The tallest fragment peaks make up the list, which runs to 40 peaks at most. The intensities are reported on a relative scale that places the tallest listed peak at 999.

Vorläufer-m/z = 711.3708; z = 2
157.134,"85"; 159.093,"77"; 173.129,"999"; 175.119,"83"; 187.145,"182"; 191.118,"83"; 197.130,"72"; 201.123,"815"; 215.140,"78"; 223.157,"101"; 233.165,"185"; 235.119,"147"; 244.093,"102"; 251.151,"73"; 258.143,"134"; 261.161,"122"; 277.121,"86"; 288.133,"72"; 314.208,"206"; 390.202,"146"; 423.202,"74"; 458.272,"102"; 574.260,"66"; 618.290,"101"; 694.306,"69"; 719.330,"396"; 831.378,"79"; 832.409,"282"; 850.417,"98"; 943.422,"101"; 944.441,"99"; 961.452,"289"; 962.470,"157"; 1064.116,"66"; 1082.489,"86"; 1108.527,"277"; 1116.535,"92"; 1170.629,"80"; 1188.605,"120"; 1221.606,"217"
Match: TVLFEITNNDQK
Confidence: 99%
Modified residues: none
Monoisotopic mass: 1420.7198 Da
Bonds covered: 7 of 11
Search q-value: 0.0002
Measured neutral mass: 1420.727 Da
Specificity: one end was not made by the enzyme
Order not shown by the fragments: T1-V2, D10-K12
Matched peaks: 173.129: a2, 201.123: b2, 719.330: y6, 961.452: y8, 832.409: y7, 1108.527: y9, 1221.606: y10, 314.208: b3, 233.165: int. LF-CO, 187.145: int. IT-CO, 390.202: y3, 258.143: y2-NH3, 261.161: int. LF, 244.093: int. DQ, 618.290: y5, 944.441: y8-NH3, 277.121: int. FE, 215.140: int. IT, 197.130: int. IT-H2O

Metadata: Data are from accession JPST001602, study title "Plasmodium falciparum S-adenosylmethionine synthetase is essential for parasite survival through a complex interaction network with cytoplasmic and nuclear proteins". Experimental condition: organism: Plasmodium falciparum; strain: NF54; extract: streptavidin pull-down of biotinylated proteins; method: nanoLC-MS/MS Orbitrap Exploris 480 DDA positive mode. For digestion, trypsin was used. Fragmentation was carried out by HCD.